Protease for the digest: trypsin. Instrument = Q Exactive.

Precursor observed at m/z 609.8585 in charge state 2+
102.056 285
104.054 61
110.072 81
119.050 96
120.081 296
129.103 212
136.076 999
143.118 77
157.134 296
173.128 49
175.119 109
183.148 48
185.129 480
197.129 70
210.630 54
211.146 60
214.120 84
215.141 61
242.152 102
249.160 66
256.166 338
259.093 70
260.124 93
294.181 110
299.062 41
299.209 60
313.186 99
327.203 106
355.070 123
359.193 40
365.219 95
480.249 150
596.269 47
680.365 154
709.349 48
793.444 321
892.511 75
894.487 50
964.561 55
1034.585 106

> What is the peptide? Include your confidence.
LAAAVLSIN[Deamidated]AFK [99%]

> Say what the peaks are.
immonium F: 120.08
y1-H2O: 129.10
a2: 157.13
b2: 185.13
int(AAA): 214.12
int(AAV): 242.15
b3: 256.17
y2: 294.18
a4: 299.21
int(AAAV): 313.19
b4: 327.20
y3: 365.22
y4: 480.25
y6: 680.37
y7: 793.44
y8: 892.51
y10: 1034.59